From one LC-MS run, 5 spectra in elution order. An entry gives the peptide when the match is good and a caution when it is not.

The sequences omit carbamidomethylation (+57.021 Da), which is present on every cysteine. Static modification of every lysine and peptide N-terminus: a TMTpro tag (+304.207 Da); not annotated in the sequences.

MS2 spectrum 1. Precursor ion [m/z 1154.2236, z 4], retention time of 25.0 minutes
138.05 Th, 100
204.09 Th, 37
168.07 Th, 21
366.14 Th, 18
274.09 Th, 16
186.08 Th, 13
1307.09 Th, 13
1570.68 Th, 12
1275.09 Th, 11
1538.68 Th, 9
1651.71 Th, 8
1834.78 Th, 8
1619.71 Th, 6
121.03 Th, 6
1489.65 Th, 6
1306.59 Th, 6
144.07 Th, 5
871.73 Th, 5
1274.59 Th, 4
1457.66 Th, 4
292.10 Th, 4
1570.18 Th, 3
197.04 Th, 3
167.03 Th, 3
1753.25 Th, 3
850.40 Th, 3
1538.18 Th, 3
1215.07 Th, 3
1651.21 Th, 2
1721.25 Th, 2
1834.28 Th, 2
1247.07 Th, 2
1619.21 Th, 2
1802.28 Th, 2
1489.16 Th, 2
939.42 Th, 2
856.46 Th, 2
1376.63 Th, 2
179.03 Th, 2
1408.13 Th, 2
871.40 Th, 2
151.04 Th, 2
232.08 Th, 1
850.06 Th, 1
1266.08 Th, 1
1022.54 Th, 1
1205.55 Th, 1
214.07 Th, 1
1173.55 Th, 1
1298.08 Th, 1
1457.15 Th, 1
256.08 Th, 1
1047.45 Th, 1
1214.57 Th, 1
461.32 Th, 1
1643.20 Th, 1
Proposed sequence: no peptide assigned

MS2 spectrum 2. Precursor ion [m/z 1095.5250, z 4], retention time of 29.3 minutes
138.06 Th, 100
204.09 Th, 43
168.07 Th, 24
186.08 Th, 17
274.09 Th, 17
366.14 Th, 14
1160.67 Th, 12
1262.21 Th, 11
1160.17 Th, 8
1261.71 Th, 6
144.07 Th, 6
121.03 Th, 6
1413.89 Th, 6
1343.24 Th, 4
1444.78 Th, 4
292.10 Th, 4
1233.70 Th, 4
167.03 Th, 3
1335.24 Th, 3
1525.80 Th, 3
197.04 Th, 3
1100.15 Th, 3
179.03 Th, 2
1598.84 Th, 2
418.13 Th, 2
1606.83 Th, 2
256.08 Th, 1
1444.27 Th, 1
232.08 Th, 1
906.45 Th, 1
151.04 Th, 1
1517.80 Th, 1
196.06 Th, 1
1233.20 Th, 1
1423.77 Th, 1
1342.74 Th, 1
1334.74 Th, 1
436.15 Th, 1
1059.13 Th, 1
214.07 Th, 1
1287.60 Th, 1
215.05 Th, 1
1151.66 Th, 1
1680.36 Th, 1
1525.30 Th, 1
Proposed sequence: none found

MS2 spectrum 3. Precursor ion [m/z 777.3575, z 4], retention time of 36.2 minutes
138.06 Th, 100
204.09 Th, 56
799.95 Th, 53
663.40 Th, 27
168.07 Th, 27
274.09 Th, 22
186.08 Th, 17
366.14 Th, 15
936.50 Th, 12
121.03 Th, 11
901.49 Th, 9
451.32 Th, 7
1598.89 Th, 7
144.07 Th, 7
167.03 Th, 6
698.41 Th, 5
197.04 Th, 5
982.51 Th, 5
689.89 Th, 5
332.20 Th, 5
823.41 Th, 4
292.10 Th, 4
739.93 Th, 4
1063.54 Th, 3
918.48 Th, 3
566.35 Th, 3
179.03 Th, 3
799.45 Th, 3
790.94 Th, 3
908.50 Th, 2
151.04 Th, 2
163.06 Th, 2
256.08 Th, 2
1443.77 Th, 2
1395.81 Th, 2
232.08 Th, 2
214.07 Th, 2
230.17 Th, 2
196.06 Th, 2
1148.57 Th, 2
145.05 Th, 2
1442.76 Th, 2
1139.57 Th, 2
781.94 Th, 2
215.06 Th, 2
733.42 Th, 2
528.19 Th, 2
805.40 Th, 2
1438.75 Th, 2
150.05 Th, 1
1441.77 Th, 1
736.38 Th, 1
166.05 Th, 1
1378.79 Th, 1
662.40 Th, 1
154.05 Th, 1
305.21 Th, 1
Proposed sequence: N[Glycan:HexNAc3Hex5NeuAc1]NSIPDK, probability 0.90
Modifications: an N-glycan of composition HexNAc3Hex5NeuAc1 on N1; Molecular formula: C113[13C]14H210N16[15N]4O67
Marked peaks:
138.06 Th, 100 [HexNAc fragment]
204.09 Th, 56 [HexNAc]
799.95 Th, 53 [Y1^2]
663.40 Th, 27 [y3]
168.07 Th, 27 [HexNAc-2H2O]
274.09 Th, 22 [NeuAc-H2O]
186.08 Th, 17 [HexNAc-H2O]
366.14 Th, 15 [HexHexNAc]
936.50 Th, 12 [?]
121.03 Th, 11 [?]
901.49 Th, 9 [Y2^2]
451.32 Th, 7 [y1]
1598.89 Th, 7 [Y1]
144.07 Th, 7 [HexNAc fragment]
167.03 Th, 6 [?]
698.41 Th, 5 [Y0^2]
197.04 Th, 5 [?]
982.51 Th, 5 [Y3^2]
689.89 Th, 5 [?]
332.20 Th, 5 [y3^2]
823.41 Th, 4 [?]
292.10 Th, 4 [NeuAc]
739.93 Th, 4 [?]
1063.54 Th, 3 [Y4^2]
918.48 Th, 3 [?]
566.35 Th, 3 [y2]
179.03 Th, 3 [?]
799.45 Th, 3 [?]
790.94 Th, 3 [?]
908.50 Th, 2 [?]
151.04 Th, 2 [?]
163.06 Th, 2 [?]
256.08 Th, 2 [?]
1443.77 Th, 2 [?]
1395.81 Th, 2 [Y0]
232.08 Th, 2 [?]
214.07 Th, 2 [?]
230.17 Th, 2 [?]
196.06 Th, 2 [?]
1148.57 Th, 2 [?]
145.05 Th, 2 [?]
1442.76 Th, 2 [?]
1139.57 Th, 2 [?]
781.94 Th, 2 [?]
215.06 Th, 2 [?]
733.42 Th, 2 [b4]
528.19 Th, 2 [Hex2HexNAc]
805.40 Th, 2 [?]
1438.75 Th, 2 [?]
150.05 Th, 1 [?]
1441.77 Th, 1 [?]
736.38 Th, 1 [?]
166.05 Th, 1 [?]
1378.79 Th, 1 [?]
662.40 Th, 1 [?]
154.05 Th, 1 [?]
305.21 Th, 1 [intact tag]

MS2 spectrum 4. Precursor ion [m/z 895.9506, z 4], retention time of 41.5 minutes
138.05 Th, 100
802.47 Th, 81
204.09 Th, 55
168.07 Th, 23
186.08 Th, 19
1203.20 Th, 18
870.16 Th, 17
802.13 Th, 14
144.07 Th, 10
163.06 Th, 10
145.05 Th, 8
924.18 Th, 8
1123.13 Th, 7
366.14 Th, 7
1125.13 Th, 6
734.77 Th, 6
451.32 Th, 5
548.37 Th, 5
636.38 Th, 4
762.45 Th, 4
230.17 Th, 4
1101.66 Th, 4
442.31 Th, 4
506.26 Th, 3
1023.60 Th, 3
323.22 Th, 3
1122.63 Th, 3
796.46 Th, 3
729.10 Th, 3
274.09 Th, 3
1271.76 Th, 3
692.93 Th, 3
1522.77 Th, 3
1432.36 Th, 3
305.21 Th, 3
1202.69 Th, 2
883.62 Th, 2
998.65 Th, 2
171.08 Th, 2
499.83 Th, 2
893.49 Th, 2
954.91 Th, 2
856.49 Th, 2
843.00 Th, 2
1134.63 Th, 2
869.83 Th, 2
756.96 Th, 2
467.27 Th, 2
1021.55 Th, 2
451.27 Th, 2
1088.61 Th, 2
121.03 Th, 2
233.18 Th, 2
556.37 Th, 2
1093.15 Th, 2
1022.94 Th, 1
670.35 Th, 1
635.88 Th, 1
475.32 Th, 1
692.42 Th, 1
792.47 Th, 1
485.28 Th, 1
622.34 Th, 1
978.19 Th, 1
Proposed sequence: N[Glycan:HexNAc2Hex6]VTAQICIDKK, probability 0.90
Modifications: an N-glycan of composition HexNAc2Hex6 on N1; Molecular formula: C130[13C]21H257N21[15N]6O67S
Marked peaks:
138.05 Th, 100 [HexNAc fragment]
802.47 Th, 81 [Y1^3]
204.09 Th, 55 [HexNAc]
168.07 Th, 23 [HexNAc-2H2O]
186.08 Th, 19 [HexNAc-H2O]
1203.20 Th, 18 [Y1^2]
870.16 Th, 17 [Y2^3]
802.13 Th, 14 [?]
144.07 Th, 10 [HexNAc fragment]
163.06 Th, 10 [?]
145.05 Th, 8 [?]
924.18 Th, 8 [Y3^3]
1123.13 Th, 7 [?]
366.14 Th, 7 [HexHexNAc]
1125.13 Th, 6 [?]
734.77 Th, 6 [Y0^3]
451.32 Th, 5 [y1]
548.37 Th, 5 [?]
636.38 Th, 4 [y5^2]
762.45 Th, 4 [?]
230.17 Th, 4 [?]
1101.66 Th, 4 [Y0^2]
442.31 Th, 4 [y2^2]
506.26 Th, 3 [?]
1023.60 Th, 3 [?]
323.22 Th, 3 [?]
1122.63 Th, 3 [?]
796.46 Th, 3 [?]
729.10 Th, 3 [?]
274.09 Th, 3 [?]
1271.76 Th, 3 [y5]
692.93 Th, 3 [y6^2]
1522.77 Th, 3 [?]
1432.36 Th, 3 [?]
305.21 Th, 3 [intact tag]
1202.69 Th, 2 [?]
883.62 Th, 2 [y2]
998.65 Th, 2 [y3]
171.08 Th, 2 [?]
499.83 Th, 2 [y3^2]
893.49 Th, 2 [?]
954.91 Th, 2 [?]
856.49 Th, 2 [?]
843.00 Th, 2 [y9^2]
1134.63 Th, 2 [?]
869.83 Th, 2 [?]
756.96 Th, 2 [y7^2]
467.27 Th, 2 [?]
1021.55 Th, 2 [?]
451.27 Th, 2 [?]
1088.61 Th, 2 [?]
121.03 Th, 2 [?]
233.18 Th, 2 [?]
556.37 Th, 2 [y4^2]
1093.15 Th, 2 [?]
1022.94 Th, 1 [?]
670.35 Th, 1 [?]
635.88 Th, 1 [?]
475.32 Th, 1 [?]
692.42 Th, 1 [?]
792.47 Th, 1 [y8^2]
485.28 Th, 1 [?]
622.34 Th, 1 [?]
978.19 Th, 1 [Y4^3]

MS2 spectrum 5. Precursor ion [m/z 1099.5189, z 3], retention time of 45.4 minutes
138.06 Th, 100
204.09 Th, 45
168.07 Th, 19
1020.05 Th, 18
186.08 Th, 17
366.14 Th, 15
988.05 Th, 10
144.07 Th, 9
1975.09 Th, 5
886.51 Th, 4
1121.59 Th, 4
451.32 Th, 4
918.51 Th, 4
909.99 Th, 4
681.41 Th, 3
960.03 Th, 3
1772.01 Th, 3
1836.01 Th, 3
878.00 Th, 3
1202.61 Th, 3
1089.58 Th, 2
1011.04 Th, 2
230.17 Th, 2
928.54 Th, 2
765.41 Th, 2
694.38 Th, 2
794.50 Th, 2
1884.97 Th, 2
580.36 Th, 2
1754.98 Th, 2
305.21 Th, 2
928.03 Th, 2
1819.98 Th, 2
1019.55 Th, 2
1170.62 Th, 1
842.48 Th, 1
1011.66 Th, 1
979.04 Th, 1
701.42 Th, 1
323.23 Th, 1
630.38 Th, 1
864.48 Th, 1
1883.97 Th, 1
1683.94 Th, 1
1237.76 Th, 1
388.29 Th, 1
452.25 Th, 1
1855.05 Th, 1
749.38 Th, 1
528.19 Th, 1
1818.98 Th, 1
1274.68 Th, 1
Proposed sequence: M[Oxidation]LEAYN[Glycan:HexNAc4Hex4]LTEK, probability 0.90
Modifications: oxidation on M1 and an N-glycan of composition HexNAc4Hex4 on N6; Molecular formula: C125[13C]14H228N18[15N]4O65S
Marked peaks:
138.06 Th, 100 [HexNAc fragment]
204.09 Th, 45 [HexNAc]
168.07 Th, 19 [HexNAc-2H2O]
1020.05 Th, 18 [Y1^2]
186.08 Th, 17 [HexNAc-H2O]
366.14 Th, 15 [HexHexNAc]
988.05 Th, 10 [?]
144.07 Th, 9 [HexNAc fragment]
1975.09 Th, 5 [?]
886.51 Th, 4 [?]
1121.59 Th, 4 [Y2^2]
451.32 Th, 4 [y1]
918.51 Th, 4 [Y0^2]
909.99 Th, 4 [?]
681.41 Th, 3 [y3]
960.03 Th, 3 [?]
1772.01 Th, 3 [?]
1836.01 Th, 3 [Y0]
878.00 Th, 3 [?]
1202.61 Th, 3 [Y3^2]
1089.58 Th, 2 [?]
1011.04 Th, 2 [?]
230.17 Th, 2 [?]
928.54 Th, 2 [?]
765.41 Th, 2 [b4]
694.38 Th, 2 [b3]
794.50 Th, 2 [y4]
1884.97 Th, 2 [?]
580.36 Th, 2 [y2]
1754.98 Th, 2 [?]
305.21 Th, 2 [intact tag]
928.03 Th, 2 [?]
1819.98 Th, 2 [?]
1019.55 Th, 2 [?]
1170.62 Th, 1 [?]
842.48 Th, 1 [?]
1011.66 Th, 1 [?]
979.04 Th, 1 [?]
701.42 Th, 1 [b4-CH4SO]
323.23 Th, 1 [?]
630.38 Th, 1 [b3-CH4SO]
864.48 Th, 1 [b5-CH4SO]
1883.97 Th, 1 [?]
1683.94 Th, 1 [?]
1237.76 Th, 1 [?]
388.29 Th, 1 [?]
452.25 Th, 1 [b1]
1855.05 Th, 1 [?]
749.38 Th, 1 [?]
528.19 Th, 1 [Hex2HexNAc]
1818.98 Th, 1 [?]
1274.68 Th, 1 [?]

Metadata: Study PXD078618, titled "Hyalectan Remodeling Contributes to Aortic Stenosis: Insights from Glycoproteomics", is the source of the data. Taxonomy: Homo sapiens. Conditions of this sample: material: aortic valve leaflet; extract: guanidine HCl extract, glycopeptide enriched (HILIC-Z); multiplexed groups: control valve, noncalcified and calcified regions of diseased valve, pooled reference. The proteins were cleaved with trypsin. Acquisition: HCD on Orbitrap Ascend.